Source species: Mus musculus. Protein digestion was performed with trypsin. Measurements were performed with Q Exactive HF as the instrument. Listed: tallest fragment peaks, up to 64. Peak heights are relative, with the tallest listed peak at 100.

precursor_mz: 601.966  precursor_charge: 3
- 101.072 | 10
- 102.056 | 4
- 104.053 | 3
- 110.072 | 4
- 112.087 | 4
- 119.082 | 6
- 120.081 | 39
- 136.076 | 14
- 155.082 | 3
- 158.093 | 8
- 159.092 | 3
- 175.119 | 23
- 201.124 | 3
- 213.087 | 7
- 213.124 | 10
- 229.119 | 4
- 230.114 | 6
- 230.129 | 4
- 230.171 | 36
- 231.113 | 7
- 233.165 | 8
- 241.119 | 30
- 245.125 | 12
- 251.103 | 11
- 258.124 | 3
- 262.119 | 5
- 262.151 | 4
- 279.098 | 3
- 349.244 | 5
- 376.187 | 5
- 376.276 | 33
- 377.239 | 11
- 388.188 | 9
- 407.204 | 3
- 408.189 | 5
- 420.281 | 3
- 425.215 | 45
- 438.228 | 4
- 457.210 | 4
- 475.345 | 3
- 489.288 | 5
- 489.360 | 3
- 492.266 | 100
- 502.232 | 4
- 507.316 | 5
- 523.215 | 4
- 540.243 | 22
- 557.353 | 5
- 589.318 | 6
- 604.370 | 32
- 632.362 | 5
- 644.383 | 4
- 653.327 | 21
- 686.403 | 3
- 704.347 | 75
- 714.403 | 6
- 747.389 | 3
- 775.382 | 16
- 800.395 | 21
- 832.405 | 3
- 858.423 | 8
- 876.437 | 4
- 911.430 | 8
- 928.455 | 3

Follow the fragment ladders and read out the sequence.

The precursor, m/z 601.966 with charge state 3+, has neutral mass 1802.876 Da.

y ladder, read from the C-terminal end, beginning with water plus a proton (19.018):
y1 175.119: +156.101 = R
y2 262.151: +87.032 = S
y3 425.215: +163.064 = Y
y4 540.243: +115.028 = D
y5 653.327: +113.084 = L/I
y6 800.395: +147.068 = F
y7 928.455: +128.060 = Q
Between the last y ion and the whole peptide (MH+): 875.43 = a stretch that the mass alone does not identify

b series, N-terminal end first, starting from the mass of a proton (1.007):
b1 377.239: +376.232 = F with the terminal +229.16
b2 492.266: +115.027 = D
b3 589.318: +97.052 = P
b4 704.347: +115.029 = D
b5 775.382: +71.035 = A
b6 876.437: +101.055 = T

The matched sequence, (+229.16)-FDPDATQFIDYSR, has a theoretical mass of 1802.868 Da. The ladders do not distinguish L from I.

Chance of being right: 0.99
Fragment ions:
492.266: b2
704.347: b4
425.215: y3
120.081: imm(F)
230.171: cleaved tag
175.119: y1
540.243: y4
800.395: y6
653.327: y5
775.382: b5
136.076: imm(Y)
245.125: y2-NH3
377.239: b1
251.103: YS internal
101.072: imm(Q)
858.423: b6-H2O
911.430: y7-NH3
158.093: y1-NH3
213.087: DP internal
230.114: TQ internal
589.318: b3
408.189: y3-NH3
376.187: FID internal
349.244: a1
262.151: y2
229.119: ID internal
876.437: b6
112.087: imm(R-NH3)
523.215: y4-NH3
201.124: ID-CO internal
279.098: DY internal
407.204: y3-H2O
747.389: a5
928.455: y7